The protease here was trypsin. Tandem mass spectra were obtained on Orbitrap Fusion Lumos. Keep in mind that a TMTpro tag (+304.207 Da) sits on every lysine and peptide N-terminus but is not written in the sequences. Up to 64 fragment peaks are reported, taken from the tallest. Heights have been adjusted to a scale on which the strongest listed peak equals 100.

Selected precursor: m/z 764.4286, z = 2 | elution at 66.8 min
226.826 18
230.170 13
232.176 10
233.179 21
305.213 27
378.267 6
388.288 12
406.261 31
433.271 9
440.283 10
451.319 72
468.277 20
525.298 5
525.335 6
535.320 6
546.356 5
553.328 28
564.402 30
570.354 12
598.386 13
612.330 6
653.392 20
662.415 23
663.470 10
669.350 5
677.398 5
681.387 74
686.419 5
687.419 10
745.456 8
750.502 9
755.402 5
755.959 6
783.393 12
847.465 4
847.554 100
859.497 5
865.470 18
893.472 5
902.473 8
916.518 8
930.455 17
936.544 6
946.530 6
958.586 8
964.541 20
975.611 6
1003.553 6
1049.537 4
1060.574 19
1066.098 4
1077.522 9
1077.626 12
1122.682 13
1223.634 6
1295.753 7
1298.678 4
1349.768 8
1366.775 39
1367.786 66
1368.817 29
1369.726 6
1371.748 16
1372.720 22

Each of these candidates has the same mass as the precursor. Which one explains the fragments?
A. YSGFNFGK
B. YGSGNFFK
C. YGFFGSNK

(B)

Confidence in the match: 0.99
Assignments:
y1 451.319
intact tag 305.213
b1 468.277
y7 1060.574
b6 930.455
y2 598.386
b5 783.393
a1 440.283
b7 1077.522
y5 916.518
y3 745.456
b3 612.330
y6 1003.553
b2 525.298
b4 669.350
y4 859.497
a5 755.402
a7 1049.537
Further peaks fit a co-eluting peptide: TFQPSVLK (2+), giving b2 553.328, y2 564.402, y3 663.470, b3 681.387, y4 750.502, y5 847.554, b5 865.470, b6 964.541, y6 975.611, b7 1077.626, y7 1122.682